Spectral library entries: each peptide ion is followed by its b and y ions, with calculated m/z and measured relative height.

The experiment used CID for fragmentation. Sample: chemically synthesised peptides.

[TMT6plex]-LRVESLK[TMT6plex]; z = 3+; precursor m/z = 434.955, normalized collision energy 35
188.6415 = 2 = y1 2+, 245.1835 = 5 = y2 2+, 250.1813 = 27 = b2 2+, 288.6996 = 1 = y3 2+, 299.7155 = 6 = b3 2+,
343.2543 = 8 = b1, 364.2368 = 82 = b4 2+, 376.2757 = 100 = y1, 402.7551 = 3 = y5 2+, 407.7528 = 21 = b5 2+,
464.2949 = 15 = b6 2+, 480.8056 = 3 = y6 2+, 489.3598 = 39 = y2, 499.3554 = 2 = b2, 576.3918 = 70 = y3,
705.4344 = 8 = y4, 727.4664 = 3 = b4, 804.5028 = 6 = y5, 814.4984 = 2 = b5, 927.5825 = 2 = b6

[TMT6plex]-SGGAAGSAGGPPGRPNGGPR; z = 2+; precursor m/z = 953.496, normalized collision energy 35
374.2237 = 13 = b2, 386.2146 = 20 = y4, 431.2452 = 53 = b3, 502.2823 = 53 = b4, 573.3194 = 60 = b5,
597.3104 = 93 = y6, 630.3409 = 47 = b6, 655.3442 = 13 = b14 2+, 667.3396 = 20 = y15 2+, 702.8582 = 7 = y16 2+,
717.3729 = 47 = b7, 738.3767 = 20 = y17 2+, 760.8920 = 53 = b16 2+, 766.8875 = 13 = y18 2+, 788.4100 = 67 = b8,
789.4027 = 13 = b17 2+, 795.3982 = 47 = y19 2+, 810.4329 = 13 = y8, 817.9135 = 33 = b18 2+, 845.4315 = 47 = b9,
866.4398 = 67 = b19 2+, 902.4529 = 100 = b10, 907.4857 = 33 = y9

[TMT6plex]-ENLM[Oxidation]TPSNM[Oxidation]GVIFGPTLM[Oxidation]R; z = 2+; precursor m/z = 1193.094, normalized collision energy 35
690.3604 = 50 = y6, 733.3752 = 50 = b4, 834.4229 = 100 = b5, 837.4287 = 50 = y7, 950.5128 = 50 = y8,
1551.7657 = 100 = y14

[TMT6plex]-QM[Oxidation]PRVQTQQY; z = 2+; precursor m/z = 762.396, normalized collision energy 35
310.1397 = 7 = y2, 358.2288 = 12 = b1, 429.2469 = 3 = b5 2+, 438.1983 = 2 = y3, 461.7407 = 4 = y7 2+,
493.2762 = 7 = b6 2+, 505.2642 = 11 = b2, 510.2671 = 3 = y8 2+, 539.2460 = 6 = y4, 543.8000 = 4 = b7 2+,
583.7848 = 6 = y9 2+, 602.3170 = 2 = b3, 607.8293 = 17 = b8 2+, 667.3046 = 6 = y5, 671.8586 = 100 = b9 2+,
857.4865 = 4 = b5, 922.4741 = 2 = y7, 985.5450 = 7 = b6, 1019.5269 = 17 = y8, 1086.5928 = 3 = b7,
1166.5623 = 7 = y9, 1214.6514 = 6 = b8

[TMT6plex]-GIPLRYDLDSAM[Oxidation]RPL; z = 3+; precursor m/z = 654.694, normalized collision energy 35
383.7605 = 6 = b5 2+, 400.2757 = 6 = b2, 522.8056 = 41 = b7 2+, 579.3477 = 24 = b8 2+, 610.4125 = 6 = b4,
636.8611 = 100 = b9 2+, 690.3604 = 24 = y6, 918.4713 = 12 = y8

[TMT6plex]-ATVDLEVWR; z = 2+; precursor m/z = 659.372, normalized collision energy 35
301.2073 = 7 = b1, 361.1983 = 2 = y2, 402.2550 = 6 = b2, 460.2667 = 30 = y3, 501.3234 = 5 = b3,
589.3093 = 2 = y4, 616.3503 = 100 = b4, 702.3933 = 96 = y5, 729.4344 = 7 = b5, 817.4203 = 7 = y6,
858.4770 = 41 = b6, 916.4887 = 5 = y7, 957.5454 = 29 = b7, 1017.5364 = 14 = y8, 1143.6248 = 6 = b8

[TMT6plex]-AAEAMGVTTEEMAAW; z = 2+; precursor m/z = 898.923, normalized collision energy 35
501.2870 = 8 = b3, 572.3242 = 8 = b4, 607.2545 = 4 = y5, 703.3646 = 25 = b5, 736.2971 = 8 = y6,
760.3861 = 25 = b6, 837.3447 = 4 = y7, 859.4545 = 100 = b7, 938.3924 = 29 = y8, 960.5022 = 17 = b8,
1061.5498 = 12 = b9, 1094.4823 = 8 = y10, 1190.5924 = 12 = b10, 1319.6350 = 8 = b11, 1450.6755 = 8 = b12,
1521.7126 = 8 = b13

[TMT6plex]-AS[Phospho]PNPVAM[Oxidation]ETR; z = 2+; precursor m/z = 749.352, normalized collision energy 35
276.1666 = 9 = y2, 301.2073 = 5 = b1, 405.2092 = 1 = y3, 467.2266 = 1 = y8 2+, 468.2057 = 24 = b2,
552.2446 = 2 = y4, 599.2521 = 2 = y10 2+, 623.2817 = 6 = y5, 679.3014 = 18 = b4, 722.3502 = 5 = y6,
819.4029 = 16 = y7, 875.4225 = 8 = b6, 946.4597 = 5 = b7, 1030.4987 = 100 = y9, 1093.4951 = 2 = b8,
1197.4969 = 1 = y10, 1222.5376 = 9 = b9, 1323.5853 = 2 = b10

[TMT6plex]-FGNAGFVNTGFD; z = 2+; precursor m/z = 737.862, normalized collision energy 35
281.1132 = 13 = y2, 338.1347 = 9 = y3, 439.1823 = 22 = y4, 548.3030 = 17 = b3, 553.2253 = 57 = y5,
619.3401 = 13 = b4, 652.2937 = 43 = y6, 676.3616 = 17 = b5, 799.3621 = 9 = y7, 823.4300 = 48 = b6,
856.3835 = 13 = y8, 922.4984 = 100 = b7, 927.4207 = 13 = y9, 1036.5414 = 39 = b8, 1137.5890 = 22 = b9,
1194.6105 = 26 = b10

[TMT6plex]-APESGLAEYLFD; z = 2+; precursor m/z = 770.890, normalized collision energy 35
281.1132 = 33 = y2, 301.2073 = 27 = b1, 394.1973 = 20 = y3, 527.3027 = 27 = b3, 557.2606 = 40 = y4,
671.3562 = 7 = b5, 686.3032 = 20 = y5, 784.4402 = 33 = b6, 855.4774 = 33 = b7, 984.5200 = 100 = b8,
1014.4778 = 13 = y9, 1147.5833 = 67 = b9, 1240.5732 = 33 = y11, 1260.6674 = 67 = b10

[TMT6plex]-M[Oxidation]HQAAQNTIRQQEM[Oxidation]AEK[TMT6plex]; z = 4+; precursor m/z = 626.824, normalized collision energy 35
321.6652 = 43 = b3 2+, 357.1837 = 68 = b4 2+, 362.1991 = 11 = y4 2+, 376.2757 = 35 = y1, 377.2056 = 8 = b1,
392.7023 = 51 = b5 2+, 426.7204 = 5 = y5 2+, 456.7316 = 43 = b6 2+, 505.3183 = 43 = y2, 508.9349 = 5 = b11 3+,
513.7531 = 32 = b7 2+, 514.2645 = 49 = b2, 551.6212 = 11 = b12 3+, 564.2769 = 35 = b8 2+, 574.2998 = 11 = y12 3+,
576.3555 = 43 = y3, 594.6353 = 73 = b13 3+, 597.9789 = 8 = y13 3+, 620.8189 = 3 = b9 2+, 632.8295 = 8 = y8 2+,
642.3231 = 5 = b3, 643.6472 = 68 = b14 3+, 664.3441 = 5 = y15 3+, 667.3262 = 27 = b15 3+, 689.3715 = 59 = y9 2+,
698.8695 = 3 = b10 2+, 710.0304 = 24 = y16 3+, 713.3602 = 11 = b4, 723.3909 = 14 = y4, 739.8954 = 27 = y10 2+,
762.8987 = 8 = b11 2+, 784.3973 = 16 = b5, 796.9168 = 100 = y11 2+, 826.9280 = 19 = b12 2+, 852.4334 = 27 = y5,
860.9461 = 62 = y12 2+, 891.4493 = 27 = b13 2+, 896.4647 = 27 = y13 2+, 912.4559 = 3 = b6, 931.9832 = 22 = y14 2+,
964.9670 = 5 = b14 2+

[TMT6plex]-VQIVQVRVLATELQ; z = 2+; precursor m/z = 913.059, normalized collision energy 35
329.2386 = 9 = b1, 457.2972 = 15 = b2, 526.8425 = 6 = b7 2+, 561.2878 = 1 = y5, 570.3813 = 12 = b3,
576.3767 = 3 = b8 2+, 632.9188 = 7 = b9 2+, 668.4373 = 11 = b10 2+, 669.4497 = 12 = b4, 674.3719 = 4 = y6,
718.9612 = 12 = b11 2+, 748.9434 = 1 = y13 2+, 773.4404 = 1 = y7, 783.4825 = 100 = b12 2+, 797.5082 = 13 = b5,
840.0245 = 82 = b13 2+, 896.5767 = 7 = b6, 929.5414 = 8 = y8, 1028.6099 = 7 = y9, 1052.6777 = 3 = b7,
1151.7462 = 7 = b8, 1156.6685 = 10 = y10, 1255.7368 = 16 = y11, 1264.8302 = 8 = b9, 1335.8674 = 6 = b10,
1368.8209 = 9 = y12, 1436.9150 = 3 = b11, 1496.8795 = 19 = y13, 1565.9576 = 4 = b12, 1679.0417 = 2 = b13